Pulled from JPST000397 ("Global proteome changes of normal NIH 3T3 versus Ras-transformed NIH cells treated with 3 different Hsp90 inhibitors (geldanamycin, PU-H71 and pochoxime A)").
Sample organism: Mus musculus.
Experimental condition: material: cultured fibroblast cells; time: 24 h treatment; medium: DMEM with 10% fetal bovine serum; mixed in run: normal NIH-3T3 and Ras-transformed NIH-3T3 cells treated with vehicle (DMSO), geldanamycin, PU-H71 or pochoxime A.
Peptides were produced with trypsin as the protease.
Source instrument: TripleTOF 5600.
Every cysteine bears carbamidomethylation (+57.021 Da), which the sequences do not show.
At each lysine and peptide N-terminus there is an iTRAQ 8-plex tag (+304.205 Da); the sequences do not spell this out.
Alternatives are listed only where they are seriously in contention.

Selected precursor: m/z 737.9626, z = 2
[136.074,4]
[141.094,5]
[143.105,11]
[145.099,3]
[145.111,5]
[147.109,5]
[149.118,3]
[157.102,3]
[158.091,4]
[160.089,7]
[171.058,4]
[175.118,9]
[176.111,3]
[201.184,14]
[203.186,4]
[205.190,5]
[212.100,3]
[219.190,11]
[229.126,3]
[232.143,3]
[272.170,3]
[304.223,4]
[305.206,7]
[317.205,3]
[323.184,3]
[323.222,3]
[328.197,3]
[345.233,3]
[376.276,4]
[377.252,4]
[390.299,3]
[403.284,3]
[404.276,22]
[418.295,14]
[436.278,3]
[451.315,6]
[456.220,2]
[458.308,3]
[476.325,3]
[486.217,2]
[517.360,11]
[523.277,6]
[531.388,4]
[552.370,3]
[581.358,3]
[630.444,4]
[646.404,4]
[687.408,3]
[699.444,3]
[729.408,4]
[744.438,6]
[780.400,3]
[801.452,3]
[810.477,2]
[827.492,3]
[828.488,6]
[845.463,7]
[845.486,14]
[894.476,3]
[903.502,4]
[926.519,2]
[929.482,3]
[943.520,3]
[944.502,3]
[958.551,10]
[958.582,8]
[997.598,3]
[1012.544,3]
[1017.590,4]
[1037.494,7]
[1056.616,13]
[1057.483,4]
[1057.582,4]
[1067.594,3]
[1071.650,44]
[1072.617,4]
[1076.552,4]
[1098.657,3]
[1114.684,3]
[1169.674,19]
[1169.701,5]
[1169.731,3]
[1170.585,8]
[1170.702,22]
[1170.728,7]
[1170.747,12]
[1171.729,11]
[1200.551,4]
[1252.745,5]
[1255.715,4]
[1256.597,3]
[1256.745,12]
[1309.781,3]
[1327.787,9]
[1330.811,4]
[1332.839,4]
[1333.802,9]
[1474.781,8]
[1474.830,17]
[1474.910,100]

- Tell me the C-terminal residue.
  R (arginine).

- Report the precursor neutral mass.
  It comes to 1473.911 Da, via (m/z − 1.00728) × 2.

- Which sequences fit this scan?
  1. VLITGATGLLGR | very high

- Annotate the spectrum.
  1071.650 y11, 404.276 b1, 845.486 y9, 517.360 b2, 175.118 y1, 958.582 y10, 744.438 y8, 158.091 y1-NH3, 630.444 b3, 328.197 y3-NH3, 458.308 y4, 232.143 y2, 687.408 y7

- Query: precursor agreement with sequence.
  The calculated m/z comes out at 737.9666, for an error of -5.4 ppm.